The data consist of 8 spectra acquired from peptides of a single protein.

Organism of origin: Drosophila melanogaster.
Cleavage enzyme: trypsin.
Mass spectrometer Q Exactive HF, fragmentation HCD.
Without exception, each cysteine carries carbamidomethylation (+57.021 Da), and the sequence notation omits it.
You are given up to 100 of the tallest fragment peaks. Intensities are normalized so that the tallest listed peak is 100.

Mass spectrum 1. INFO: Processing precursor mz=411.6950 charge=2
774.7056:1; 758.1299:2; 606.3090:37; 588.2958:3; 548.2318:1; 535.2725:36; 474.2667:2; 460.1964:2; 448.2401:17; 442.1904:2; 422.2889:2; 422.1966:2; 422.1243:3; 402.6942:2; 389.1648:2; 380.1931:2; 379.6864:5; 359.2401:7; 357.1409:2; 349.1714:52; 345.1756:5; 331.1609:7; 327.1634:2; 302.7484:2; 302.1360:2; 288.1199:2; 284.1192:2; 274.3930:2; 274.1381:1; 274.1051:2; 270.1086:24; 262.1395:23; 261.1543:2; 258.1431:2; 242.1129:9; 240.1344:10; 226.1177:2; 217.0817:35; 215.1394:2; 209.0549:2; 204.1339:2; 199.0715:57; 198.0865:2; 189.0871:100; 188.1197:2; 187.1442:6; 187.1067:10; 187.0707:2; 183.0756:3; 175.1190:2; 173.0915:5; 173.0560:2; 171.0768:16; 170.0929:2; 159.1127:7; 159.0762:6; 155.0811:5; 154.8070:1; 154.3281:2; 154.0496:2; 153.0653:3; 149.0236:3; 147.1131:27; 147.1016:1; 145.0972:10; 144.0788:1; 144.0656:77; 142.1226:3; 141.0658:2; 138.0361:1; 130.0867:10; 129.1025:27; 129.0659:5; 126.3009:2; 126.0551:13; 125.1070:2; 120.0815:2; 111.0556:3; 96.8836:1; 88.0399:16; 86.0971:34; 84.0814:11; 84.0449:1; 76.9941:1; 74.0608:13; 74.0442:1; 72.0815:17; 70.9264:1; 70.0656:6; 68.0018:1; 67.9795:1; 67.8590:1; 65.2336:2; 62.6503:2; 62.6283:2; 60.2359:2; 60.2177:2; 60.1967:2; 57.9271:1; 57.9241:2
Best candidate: DTASVSDK, near certain
Fragment annotation: [(72.0815, "immonium V"), (74.0608, "immonium T"), (84.0814, "immonium K-NH3"), (88.0399, "a1"), (129.1025, "y1-H2O"), (130.0867, "y1-NH3"), (141.0658, "internal AS-H2O"), (145.0972, "internal TA-CO"), (147.1131, "y1"), (155.0811, "internal TA-H2O"), (159.0762, "internal AS"), (159.1127, "internal SV-CO"), (173.0915, "internal TA"), (187.1067, "internal SV"), (189.0871, "a2"), (199.0715, "b2-H2O"), (217.0817, "b2"), (240.1344, "internal ASV-H2O"), (258.1431, "internal ASV"), (262.1395, "y2"), (270.1086, "b3-H2O"), (274.1381, "internal SVS"), (288.1199, "b3"), (302.1360, "internal VSD"), (331.1609, "y3-H2O"), (345.1756, "y7-H2O(2+)"), (349.1714, "y3"), (357.1409, "b4-H2O"), (389.1648, "internal SVSD"), (402.6942, "p-H2O(2+)"), (448.2401, "y4"), (535.2725, "y5"), (588.2958, "y6-H2O"), (606.3090, "y6")]

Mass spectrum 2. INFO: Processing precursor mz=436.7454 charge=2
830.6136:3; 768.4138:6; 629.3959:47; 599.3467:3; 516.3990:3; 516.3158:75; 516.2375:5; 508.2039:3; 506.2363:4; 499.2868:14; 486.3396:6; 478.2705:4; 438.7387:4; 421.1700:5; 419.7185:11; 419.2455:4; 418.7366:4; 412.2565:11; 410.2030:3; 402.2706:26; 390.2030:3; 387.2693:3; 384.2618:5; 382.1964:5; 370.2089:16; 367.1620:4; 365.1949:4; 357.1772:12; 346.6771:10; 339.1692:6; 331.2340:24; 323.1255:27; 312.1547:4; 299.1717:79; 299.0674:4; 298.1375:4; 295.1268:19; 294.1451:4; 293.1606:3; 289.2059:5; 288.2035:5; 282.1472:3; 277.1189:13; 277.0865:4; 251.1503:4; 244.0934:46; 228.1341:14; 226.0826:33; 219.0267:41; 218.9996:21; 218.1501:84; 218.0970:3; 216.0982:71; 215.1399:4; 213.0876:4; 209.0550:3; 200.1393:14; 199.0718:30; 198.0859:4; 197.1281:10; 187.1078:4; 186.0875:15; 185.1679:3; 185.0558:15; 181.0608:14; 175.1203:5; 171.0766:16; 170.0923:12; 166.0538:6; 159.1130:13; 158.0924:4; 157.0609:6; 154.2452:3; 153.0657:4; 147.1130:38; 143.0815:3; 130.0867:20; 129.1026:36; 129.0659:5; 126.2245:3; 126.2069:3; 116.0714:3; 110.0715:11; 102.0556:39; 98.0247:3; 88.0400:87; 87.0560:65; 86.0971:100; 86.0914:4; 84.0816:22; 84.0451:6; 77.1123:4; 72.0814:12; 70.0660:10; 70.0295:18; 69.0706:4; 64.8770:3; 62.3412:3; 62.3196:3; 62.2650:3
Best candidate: NEINAIAK, near certain
Fragment annotation: [(84.0451, "immonium E-H2O"), (84.0816, "immonium K-NH3"), (86.0971, "immonium L/I"), (87.0560, "a1"), (102.0556, "immonium E"), (129.1026, "y1-H2O"), (130.0867, "y1-NH3"), (147.1130, "y1"), (158.0924, "internal NA-CO"), (186.0875, "internal NA"), (200.1393, "y2-H2O"), (216.0982, "a2"), (218.1501, "y2"), (226.0826, "b2-H2O"), (228.1341, "internal IN"), (244.0934, "b2"), (299.1717, "internal INA"), (331.2340, "y3"), (339.1692, "b3-H2O"), (357.1772, "b3"), (370.2089, "internal NAIA"), (384.2618, "y4-H2O"), (402.2706, "y4"), (412.2565, "internal INAI"), (499.2868, "y5-NH3"), (516.3158, "y5"), (629.3959, "y6")]

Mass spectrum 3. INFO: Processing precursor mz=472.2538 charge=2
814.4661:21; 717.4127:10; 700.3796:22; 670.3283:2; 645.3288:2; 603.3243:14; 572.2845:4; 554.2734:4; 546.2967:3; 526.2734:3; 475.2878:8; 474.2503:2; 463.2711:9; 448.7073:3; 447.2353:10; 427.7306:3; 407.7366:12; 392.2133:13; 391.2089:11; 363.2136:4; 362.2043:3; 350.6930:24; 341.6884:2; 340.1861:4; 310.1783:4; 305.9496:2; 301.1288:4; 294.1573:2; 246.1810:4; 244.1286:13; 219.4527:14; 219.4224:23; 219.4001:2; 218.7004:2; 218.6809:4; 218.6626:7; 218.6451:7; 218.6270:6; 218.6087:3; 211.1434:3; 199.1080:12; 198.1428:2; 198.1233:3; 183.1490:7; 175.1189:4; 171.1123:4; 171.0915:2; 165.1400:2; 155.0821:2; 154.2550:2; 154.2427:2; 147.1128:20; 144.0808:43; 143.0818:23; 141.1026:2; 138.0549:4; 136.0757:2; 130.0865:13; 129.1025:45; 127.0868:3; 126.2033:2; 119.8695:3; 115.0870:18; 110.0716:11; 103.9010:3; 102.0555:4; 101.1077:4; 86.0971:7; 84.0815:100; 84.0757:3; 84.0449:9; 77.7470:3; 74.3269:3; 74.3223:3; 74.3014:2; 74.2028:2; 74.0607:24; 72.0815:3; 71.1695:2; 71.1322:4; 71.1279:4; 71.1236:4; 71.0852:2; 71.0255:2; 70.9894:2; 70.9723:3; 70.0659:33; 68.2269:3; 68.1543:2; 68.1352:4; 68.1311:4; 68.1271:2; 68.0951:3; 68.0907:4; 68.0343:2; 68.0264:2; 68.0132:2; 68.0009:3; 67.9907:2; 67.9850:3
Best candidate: AATPGVHYK, near certain
Fragment annotation: [(70.0659, "immonium P"), (72.0815, "immonium V"), (74.0607, "immonium T"), (84.0815, "immonium K-NH3"), (101.1077, "immonium K"), (110.0716, "immonium H"), (115.0870, "a2"), (129.1025, "y1-H2O"), (130.0865, "y1-NH3"), (136.0757, "immonium Y"), (143.0818, "b2"), (147.1128, "y1"), (244.1286, "b3"), (294.1573, "internal GVH"), (310.1783, "y2"), (350.6930, "y6(2+)"), (391.2089, "internal PGVH"), (392.2133, "y7-H2O(2+)"), (427.7306, "y8-H2O(2+)"), (447.2353, "y3"), (554.2734, "internal PGVHY"), (603.3243, "y5"), (700.3796, "y6")]
Likely also present: KPIEIGGTK, charge 2, m/z 471.78; its peaks: y4 362.2043, y5 475.2878, y7 717.4127, y8 814.4661

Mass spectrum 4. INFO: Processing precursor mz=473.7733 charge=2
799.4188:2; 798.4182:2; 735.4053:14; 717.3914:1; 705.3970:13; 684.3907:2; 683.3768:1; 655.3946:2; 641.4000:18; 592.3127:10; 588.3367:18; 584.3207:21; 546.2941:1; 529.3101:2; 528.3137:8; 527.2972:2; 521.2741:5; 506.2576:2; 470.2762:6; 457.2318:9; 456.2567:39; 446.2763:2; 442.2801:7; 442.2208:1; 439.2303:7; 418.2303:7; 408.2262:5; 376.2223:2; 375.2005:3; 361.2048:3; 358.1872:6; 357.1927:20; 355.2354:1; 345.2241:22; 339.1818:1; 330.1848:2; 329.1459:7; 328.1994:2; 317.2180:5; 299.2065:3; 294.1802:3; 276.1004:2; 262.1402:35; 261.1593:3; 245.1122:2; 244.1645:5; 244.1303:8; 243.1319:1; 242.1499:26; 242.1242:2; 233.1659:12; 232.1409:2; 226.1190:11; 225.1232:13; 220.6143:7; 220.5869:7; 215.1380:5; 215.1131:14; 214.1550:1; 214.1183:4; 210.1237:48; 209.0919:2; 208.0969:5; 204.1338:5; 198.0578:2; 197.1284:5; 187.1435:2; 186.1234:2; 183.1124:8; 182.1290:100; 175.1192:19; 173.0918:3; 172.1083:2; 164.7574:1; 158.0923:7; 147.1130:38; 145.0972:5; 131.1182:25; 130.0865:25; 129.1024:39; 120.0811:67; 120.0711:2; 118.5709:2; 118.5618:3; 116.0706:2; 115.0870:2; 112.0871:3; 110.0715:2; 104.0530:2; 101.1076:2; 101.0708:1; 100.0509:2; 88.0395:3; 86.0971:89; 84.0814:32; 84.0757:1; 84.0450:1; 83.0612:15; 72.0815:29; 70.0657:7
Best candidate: LQLAGM[+15.9949]LGK, near certain
Fragment annotation: [(84.0450, "immonium Q-NH3"), (84.0814, "immonium K-NH3"), (86.0971, "immonium L/I"), (101.0708, "immonium Q"), (101.1076, "immonium K"), (104.0530, "immonium M"), (129.1024, "y1-H2O"), (130.0865, "y1-NH3"), (147.1130, "y1"), (186.1234, "y2-H2O"), (204.1338, "y2"), (214.1550, "a2"), (225.1232, "b2-NH3"), (242.1499, "b2"), (276.1004, "internal AGM[+15.9949]"), (299.2065, "y3-H2O"), (317.2180, "y3"), (355.2354, "b3"), (521.2741, "y5"), (528.3137, "y6-CH4SO"), (592.3127, "y6"), (641.4000, "y7-CH4SO"), (705.3970, "y7")]

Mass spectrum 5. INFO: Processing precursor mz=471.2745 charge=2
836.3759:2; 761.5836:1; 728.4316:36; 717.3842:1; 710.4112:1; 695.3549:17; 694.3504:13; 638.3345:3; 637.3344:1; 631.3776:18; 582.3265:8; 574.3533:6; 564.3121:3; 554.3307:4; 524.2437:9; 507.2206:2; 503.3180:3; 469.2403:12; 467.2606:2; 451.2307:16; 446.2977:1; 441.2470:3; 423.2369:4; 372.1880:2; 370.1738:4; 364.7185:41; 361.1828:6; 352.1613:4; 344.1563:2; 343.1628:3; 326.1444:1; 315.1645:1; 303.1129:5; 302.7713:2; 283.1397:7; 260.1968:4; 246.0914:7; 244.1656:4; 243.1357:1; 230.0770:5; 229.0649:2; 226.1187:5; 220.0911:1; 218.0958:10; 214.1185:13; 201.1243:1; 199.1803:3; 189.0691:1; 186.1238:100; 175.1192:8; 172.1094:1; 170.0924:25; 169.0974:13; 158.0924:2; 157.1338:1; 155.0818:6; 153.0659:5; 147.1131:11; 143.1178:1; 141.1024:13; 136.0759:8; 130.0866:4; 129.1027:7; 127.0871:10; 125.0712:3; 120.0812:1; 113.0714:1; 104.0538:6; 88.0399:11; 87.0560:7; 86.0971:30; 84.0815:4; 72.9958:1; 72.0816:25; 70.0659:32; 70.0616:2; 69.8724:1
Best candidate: NVPGAGSVIK, near certain
Fragment annotation: [(70.0659, "immonium P"), (72.0816, "immonium V"), (84.0815, "immonium K-NH3"), (86.0971, "immonium L/I"), (87.0560, "a1"), (127.0871, "internal PG-CO"), (129.1027, "y1-H2O"), (130.0866, "y1-NH3"), (147.1131, "y1"), (155.0818, "internal PG"), (186.1238, "a2"), (214.1185, "b2"), (226.1187, "internal PGA"), (260.1968, "y2"), (283.1397, "internal PGAG"), (315.1645, "internal AGSV"), (364.7185, "y8(2+)"), (370.1738, "internal PGAGS"), (446.2977, "y4"), (469.2403, "internal PGAGSV"), (503.3180, "y5"), (574.3533, "y6"), (631.3776, "y7"), (728.4316, "y8")]
Likely also present: NMGLYGER, charge 2, m/z 470.22; its peaks: y1 175.1192, b2 246.0914, b3 303.1129, y3 361.1828, y4 524.2437, y5 637.3344, y6 694.3504

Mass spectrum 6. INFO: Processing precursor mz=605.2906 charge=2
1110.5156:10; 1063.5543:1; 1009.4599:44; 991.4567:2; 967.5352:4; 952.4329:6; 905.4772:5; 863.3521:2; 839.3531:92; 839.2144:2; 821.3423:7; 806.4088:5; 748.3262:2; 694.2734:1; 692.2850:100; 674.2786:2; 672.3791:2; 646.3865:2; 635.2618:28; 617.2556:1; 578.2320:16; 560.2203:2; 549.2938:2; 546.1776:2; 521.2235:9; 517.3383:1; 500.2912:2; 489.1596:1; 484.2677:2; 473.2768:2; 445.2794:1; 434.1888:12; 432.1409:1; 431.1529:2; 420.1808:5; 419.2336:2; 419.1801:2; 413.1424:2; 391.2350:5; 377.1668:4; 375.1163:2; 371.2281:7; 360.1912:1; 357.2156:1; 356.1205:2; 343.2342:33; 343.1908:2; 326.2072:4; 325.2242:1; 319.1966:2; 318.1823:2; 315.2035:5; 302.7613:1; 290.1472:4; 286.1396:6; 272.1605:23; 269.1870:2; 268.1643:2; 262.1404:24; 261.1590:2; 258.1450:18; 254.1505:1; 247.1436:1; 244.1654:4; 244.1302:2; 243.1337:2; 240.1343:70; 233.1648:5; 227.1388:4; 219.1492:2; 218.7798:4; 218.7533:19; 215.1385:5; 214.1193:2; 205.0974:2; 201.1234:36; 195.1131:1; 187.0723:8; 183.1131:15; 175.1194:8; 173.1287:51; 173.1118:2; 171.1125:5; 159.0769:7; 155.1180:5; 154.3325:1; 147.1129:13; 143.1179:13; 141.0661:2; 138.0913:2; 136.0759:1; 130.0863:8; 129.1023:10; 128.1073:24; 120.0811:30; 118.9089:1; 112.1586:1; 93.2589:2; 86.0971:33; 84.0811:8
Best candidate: VTGLFGGGSGDDK, near certain
Fragment annotation: [(84.0811, "immonium K-NH3"), (86.0971, "immonium L/I"), (120.0811, "immonium F"), (129.1023, "y1-H2O"), (130.0863, "y1-NH3"), (141.0661, "internal TG-H2O"), (143.1179, "internal GL-CO"), (147.1129, "y1"), (159.0769, "internal TG"), (171.1125, "internal GL"), (173.1287, "a2"), (183.1131, "b2-H2O"), (201.1234, "b2"), (205.0974, "internal FG"), (233.1648, "internal LF-CO"), (240.1343, "b3-H2O"), (244.1302, "y2-H2O"), (254.1505, "internal TGL-H2O"), (258.1450, "b3"), (261.1590, "internal LF"), (262.1404, "y2"), (272.1605, "internal TGL"), (318.1823, "internal GLF"), (343.2342, "a4"), (371.2281, "b4"), (375.1163, "internal SGDD"), (377.1668, "y3"), (420.1808, "y9(2+)"), (434.1888, "y4"), (500.2912, "b5-H2O"), (521.2235, "y5"), (617.2556, "y7-H2O"), (635.2618, "y7"), (674.2786, "y8-H2O"), (692.2850, "y8"), (821.3423, "y9-H2O"), (839.3531, "y9"), (952.4329, "y10"), (991.4567, "y11-H2O"), (1009.4599, "y11"), (1110.5156, "y12")]

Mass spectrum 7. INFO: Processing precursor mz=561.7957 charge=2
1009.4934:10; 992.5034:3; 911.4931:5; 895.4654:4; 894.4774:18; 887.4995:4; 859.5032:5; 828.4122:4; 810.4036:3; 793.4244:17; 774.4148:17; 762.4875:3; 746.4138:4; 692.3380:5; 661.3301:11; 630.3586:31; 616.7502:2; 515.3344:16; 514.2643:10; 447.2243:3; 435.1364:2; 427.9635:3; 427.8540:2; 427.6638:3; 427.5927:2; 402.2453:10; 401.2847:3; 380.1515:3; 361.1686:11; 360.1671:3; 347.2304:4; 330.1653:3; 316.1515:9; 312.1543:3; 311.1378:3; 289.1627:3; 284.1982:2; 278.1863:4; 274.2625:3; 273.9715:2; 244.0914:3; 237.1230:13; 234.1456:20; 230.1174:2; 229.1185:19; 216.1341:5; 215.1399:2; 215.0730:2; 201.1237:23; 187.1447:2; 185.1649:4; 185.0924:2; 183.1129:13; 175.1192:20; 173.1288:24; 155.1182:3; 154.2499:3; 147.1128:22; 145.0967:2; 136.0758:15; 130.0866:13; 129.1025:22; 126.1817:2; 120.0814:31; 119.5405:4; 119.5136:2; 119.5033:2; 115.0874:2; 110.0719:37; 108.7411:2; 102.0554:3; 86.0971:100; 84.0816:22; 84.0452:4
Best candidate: LDTYDILNR, near certain
Fragment annotation: [(86.0971, "immonium L/I"), (136.0758, "immonium Y"), (175.1192, "y1"), (201.1237, "a2"), (229.1185, "b2"), (289.1627, "y2"), (312.1543, "b3-H2O"), (330.1653, "b3"), (402.2453, "y3"), (515.3344, "y4"), (630.3586, "y5"), (793.4244, "y6"), (894.4774, "y7"), (1009.4934, "y8")]

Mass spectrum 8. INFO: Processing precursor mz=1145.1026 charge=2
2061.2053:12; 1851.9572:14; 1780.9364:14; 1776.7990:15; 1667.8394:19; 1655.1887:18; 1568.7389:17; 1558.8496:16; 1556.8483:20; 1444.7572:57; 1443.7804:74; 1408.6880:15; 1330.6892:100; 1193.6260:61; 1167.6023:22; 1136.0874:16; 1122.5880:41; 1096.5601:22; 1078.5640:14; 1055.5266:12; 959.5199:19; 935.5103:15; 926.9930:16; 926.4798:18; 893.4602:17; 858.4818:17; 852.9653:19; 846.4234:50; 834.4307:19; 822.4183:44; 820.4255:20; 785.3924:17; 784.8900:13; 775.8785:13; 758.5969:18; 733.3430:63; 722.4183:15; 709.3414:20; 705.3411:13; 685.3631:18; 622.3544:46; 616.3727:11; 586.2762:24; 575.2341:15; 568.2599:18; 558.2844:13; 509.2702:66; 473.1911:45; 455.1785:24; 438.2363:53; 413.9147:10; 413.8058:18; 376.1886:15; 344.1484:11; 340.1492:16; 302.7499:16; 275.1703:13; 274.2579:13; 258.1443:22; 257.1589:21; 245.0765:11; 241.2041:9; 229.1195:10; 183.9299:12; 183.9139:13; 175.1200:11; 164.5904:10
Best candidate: EDLDLFILHAYTHVLAYQK, near certain
Fragment annotation: [(229.1195, "internal DL"), (245.0765, "b2"), (257.1589, "y2-H2O"), (258.1443, "y2-NH3"), (275.1703, "y2"), (340.1492, "b3-H2O"), (376.1886, "internal DLF"), (438.2363, "y3"), (455.1785, "b4-H2O"), (473.1911, "b4"), (509.2702, "y4"), (568.2599, "b5-H2O"), (586.2762, "b5"), (622.3544, "y5"), (705.3411, "a6"), (733.3430, "b6"), (775.8785, "b13-H2O(2+)"), (784.8900, "b13(2+)"), (785.3924, "b13(2+)+i"), (834.4307, "b14(2+)"), (846.4234, "b7"), (858.4818, "y7"), (926.4798, "b16(2+)"), (959.5199, "b8"), (1078.5640, "b9-H2O"), (1096.5601, "b9"), (1122.5880, "y9"), (1136.0874, "p-H2O(2+)"), (1167.6023, "b10"), (1193.6260, "y10"), (1330.6892, "b11"), (1443.7804, "y12"), (1556.8483, "y13"), (1667.8394, "b14"), (1780.9364, "b15"), (1851.9572, "b16")]

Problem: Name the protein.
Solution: MICOS complex subunit Mic60 (Mitofilin, P91928).

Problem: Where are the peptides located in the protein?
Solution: NVPGAGSVIK (104-113), VTGLFGGGSGDDK (154-166), DTASVSDK (344-351), EDLDLFILHAYTHVLAYQK (386-404), LQLAGMLGK (514-522), AATPGVHYK (559-567), NEINAIAK (575-582), LDTYDILNR (671-679).

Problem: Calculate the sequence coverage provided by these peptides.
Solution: 85 of the 739 residues, or 12%.